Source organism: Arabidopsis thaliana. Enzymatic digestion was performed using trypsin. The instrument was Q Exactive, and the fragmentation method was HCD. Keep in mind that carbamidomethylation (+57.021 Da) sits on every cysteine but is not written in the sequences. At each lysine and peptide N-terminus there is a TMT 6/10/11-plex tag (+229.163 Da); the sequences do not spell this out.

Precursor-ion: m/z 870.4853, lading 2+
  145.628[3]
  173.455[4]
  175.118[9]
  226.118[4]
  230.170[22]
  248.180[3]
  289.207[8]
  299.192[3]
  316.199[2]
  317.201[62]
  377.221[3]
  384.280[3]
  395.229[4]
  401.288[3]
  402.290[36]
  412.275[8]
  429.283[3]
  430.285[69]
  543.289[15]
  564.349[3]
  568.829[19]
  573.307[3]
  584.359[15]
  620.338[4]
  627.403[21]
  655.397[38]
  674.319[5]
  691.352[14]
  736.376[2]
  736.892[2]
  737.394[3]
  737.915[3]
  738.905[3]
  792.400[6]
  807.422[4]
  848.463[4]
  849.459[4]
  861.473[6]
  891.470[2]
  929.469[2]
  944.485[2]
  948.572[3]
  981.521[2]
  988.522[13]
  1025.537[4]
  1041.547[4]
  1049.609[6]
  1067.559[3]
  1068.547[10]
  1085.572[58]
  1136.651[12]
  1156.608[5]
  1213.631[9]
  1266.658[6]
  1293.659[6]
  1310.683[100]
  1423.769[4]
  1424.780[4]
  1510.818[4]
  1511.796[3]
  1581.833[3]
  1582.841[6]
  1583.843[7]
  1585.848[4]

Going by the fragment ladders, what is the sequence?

The precursor at m/z 870.4853 with charge 2+ has a neutral mass of 1738.956 Da.

y series read C-terminus first; origin at water plus a proton (19.018):
y1 175.118: +156.100 = R
y? 691.352: +516.234 = a gap of unknown composition
y? 792.400: +101.048 = T
y? 891.470: +99.070 = V
y? 988.522: +97.052 = P
y? 1085.572: +97.050 = P
y? 1156.608: +71.036 = A
y? 1213.631: +57.023 = G
y? 1310.683: +97.052 = P
y? 1423.769: +113.086 = L/I
Last y ion to whole peptide (MH+): 316.19 = S with the terminal +229.16

b series, read from the N-terminus, beginning at a proton (1.007):
b1 317.201: +316.194 = S with the terminal +229.16
b2 430.285: +113.084 = L/I
b4 584.359: +154.074 = possibly G + P
b5 655.397: +71.038 = A
b? 948.572: +293.175 = possibly H + R
b? 1049.609: +101.037 = T

What the steps support is SLPGAPPVT<gap 516.234>R; they leave the rest open. Any L could be I.

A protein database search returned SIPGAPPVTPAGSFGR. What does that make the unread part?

The gap of 516.234 is PAGSFG, calculated 516.233.
Calculated mass 1738.957 Da; observed 1738.956 Da.

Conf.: 0.99
Peak identities: 175.118 = y1, 226.118 = int PGA, 230.170 = tag ion, 289.207 = a1, 317.201 = b1, 395.229 = int PPVT, 402.290 = a2, 412.275 = b2-H2O, 430.285 = b2, 543.289 = y11²⁺, 584.359 = b4, 627.403 = a5, 655.397 = b5, 674.319 = y7-NH3, 691.352 = y7, 792.400 = y8, 861.473 = precursor-H2O²⁺, 891.470 = y9, 948.572 = b8, 988.522 = y10, 1049.609 = b9, 1067.559 = y11-H2O, 1068.547 = y11-NH3, 1085.572 = y11, 1156.608 = y12, 1213.631 = y13, 1293.659 = y14-NH3, 1310.683 = y14, 1423.769 = y15, 1424.780 = y15 isotope